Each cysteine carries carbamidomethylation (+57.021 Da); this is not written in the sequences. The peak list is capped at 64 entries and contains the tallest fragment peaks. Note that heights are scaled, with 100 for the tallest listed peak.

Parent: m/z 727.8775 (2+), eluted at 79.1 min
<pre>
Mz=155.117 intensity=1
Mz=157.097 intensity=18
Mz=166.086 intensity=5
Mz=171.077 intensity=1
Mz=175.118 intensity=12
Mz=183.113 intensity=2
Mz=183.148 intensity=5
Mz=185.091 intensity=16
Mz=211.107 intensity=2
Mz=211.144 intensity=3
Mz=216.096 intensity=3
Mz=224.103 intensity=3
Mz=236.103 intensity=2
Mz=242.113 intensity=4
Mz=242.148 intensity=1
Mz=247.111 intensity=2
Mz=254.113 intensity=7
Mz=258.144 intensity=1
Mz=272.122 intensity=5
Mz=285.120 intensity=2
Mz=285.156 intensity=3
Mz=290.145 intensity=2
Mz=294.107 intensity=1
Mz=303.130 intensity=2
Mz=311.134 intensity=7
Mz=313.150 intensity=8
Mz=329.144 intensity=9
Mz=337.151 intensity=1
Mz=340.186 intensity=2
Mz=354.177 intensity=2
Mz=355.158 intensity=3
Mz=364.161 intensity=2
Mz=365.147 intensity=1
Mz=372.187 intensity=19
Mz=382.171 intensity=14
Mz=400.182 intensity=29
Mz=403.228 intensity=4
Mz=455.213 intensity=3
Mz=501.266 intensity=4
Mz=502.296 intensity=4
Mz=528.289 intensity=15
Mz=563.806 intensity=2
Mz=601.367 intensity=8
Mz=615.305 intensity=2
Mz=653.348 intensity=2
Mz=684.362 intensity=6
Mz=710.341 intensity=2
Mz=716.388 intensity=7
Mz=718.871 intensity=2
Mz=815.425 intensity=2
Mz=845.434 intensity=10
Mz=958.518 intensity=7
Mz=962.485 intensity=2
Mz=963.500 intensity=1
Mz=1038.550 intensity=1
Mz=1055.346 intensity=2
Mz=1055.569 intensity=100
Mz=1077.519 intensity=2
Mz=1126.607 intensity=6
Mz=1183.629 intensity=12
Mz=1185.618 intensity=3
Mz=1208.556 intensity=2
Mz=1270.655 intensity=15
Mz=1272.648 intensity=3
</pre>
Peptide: SPSGAPLEDVVIDR - high, 99%
Elemental formula: C62H103N17O23; Precursor error: -0.6 ppm; Share of listed intensity explained: 86%; Backbone bonds with an ion: 13 of 13; Measured neutral mass: 1453.740 Da
What each peak is: 1055.569 -> y9+; 400.182 -> b5+; 372.187 -> a5+; 157.097 -> a2+; 185.091 -> b2+; 528.289 -> y9++; 1270.655 -> y12+; 382.171 -> b5-H2O+; 175.118 -> y1+; 1183.629 -> y11+; 845.434 -> y7+; 329.144 -> b4+; 601.367 -> y5+; 313.150 -> internal-PSGA; 254.113 -> b3-H2O+; 311.134 -> b4-H2O+; 716.388 -> y6+; 958.518 -> y8+; 684.362 -> y13++; 1126.607 -> y10+; 183.148 -> internal-PL-CO; 272.122 -> b3+; 403.228 -> y3+; 242.113 -> internal-PSG; 502.296 -> y4+; 216.096 -> internal-SGA; 211.144 -> internal-PL; 224.103 -> internal-PSG-H2O; 455.213 -> internal-PLED; 290.145 -> y2+; 718.871 -> parent-H2O++; 563.806 -> y10++; 653.348 -> internal-PLEDVV; 340.186 -> internal-PLE; 1038.550 -> y9-NH3+

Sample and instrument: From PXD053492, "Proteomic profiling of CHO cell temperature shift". The origin of the sample is Cricetulus griseus. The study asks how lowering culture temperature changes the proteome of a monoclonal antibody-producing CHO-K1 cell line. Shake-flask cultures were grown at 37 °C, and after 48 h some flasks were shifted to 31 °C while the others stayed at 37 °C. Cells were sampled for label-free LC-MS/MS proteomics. Experimental condition: strain: CHO-K1 (monoclonal antibody producing); material: cells; medium: SFM-II; treatment: temperature shift to 31 °C. enzyme=trypsin. Measured on Orbitrap Eclipse (HCD).